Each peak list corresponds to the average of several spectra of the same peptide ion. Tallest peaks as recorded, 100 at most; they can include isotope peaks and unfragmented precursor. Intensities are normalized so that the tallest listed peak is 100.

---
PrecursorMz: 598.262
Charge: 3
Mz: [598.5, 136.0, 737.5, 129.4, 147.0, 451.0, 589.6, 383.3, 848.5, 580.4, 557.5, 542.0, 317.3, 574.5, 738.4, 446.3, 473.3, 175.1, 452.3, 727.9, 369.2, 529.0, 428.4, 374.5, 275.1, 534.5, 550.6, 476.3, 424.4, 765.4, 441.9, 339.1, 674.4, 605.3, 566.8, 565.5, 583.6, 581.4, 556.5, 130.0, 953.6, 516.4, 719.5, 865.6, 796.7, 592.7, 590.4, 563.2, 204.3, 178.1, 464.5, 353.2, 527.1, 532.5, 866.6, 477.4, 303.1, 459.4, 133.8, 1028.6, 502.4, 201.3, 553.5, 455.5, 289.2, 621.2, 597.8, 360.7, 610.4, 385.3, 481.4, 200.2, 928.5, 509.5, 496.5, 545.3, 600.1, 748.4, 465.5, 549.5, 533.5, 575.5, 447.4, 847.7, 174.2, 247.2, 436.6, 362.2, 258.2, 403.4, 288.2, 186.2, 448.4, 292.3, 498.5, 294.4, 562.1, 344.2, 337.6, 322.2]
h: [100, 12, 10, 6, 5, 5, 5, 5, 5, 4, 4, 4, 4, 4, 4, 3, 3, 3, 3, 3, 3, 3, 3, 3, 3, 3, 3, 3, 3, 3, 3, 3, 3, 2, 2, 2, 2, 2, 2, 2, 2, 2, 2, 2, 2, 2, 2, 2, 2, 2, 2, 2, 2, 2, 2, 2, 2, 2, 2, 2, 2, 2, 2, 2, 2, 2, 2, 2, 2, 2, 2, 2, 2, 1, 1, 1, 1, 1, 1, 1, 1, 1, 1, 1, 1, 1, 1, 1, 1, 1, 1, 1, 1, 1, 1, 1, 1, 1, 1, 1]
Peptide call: NSHHEC[Carbamidomethyl]YQYQEGLK
Estimated probability: 99%
Other possibilities: nothing close
Modifications: carbamidomethylation on C6 | Calculated mass: 1791.7635 Da | Matched intensity: 23% | Order taken from the database: N1-S2, G12-L13
Fragment assignments: 136.0 -> imm. Y, 147.0 -> y1, 174.2 -> a2, 317.3 -> y3, 339.1 -> b3, 383.3 -> b6++, 446.3 -> y4, 447.4 -> y4 13C, 476.3 -> b4, 529.0 -> b8++, 574.5 -> y5, 575.5 -> y5 13C, 605.3 -> b5, 610.4 -> b9++, 674.4 -> b10++, 727.9 -> y11++, 737.5 -> y6, 738.4 -> y6 13C, 765.4 -> b6, 796.7 -> y12++, 865.6 -> y7, 928.5 -> b7, 1028.6 -> y8

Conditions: Taxon: Zea mays. Fragmentation type: HCD. Fragment masses are of low resolution, good to about 0.5 m/z.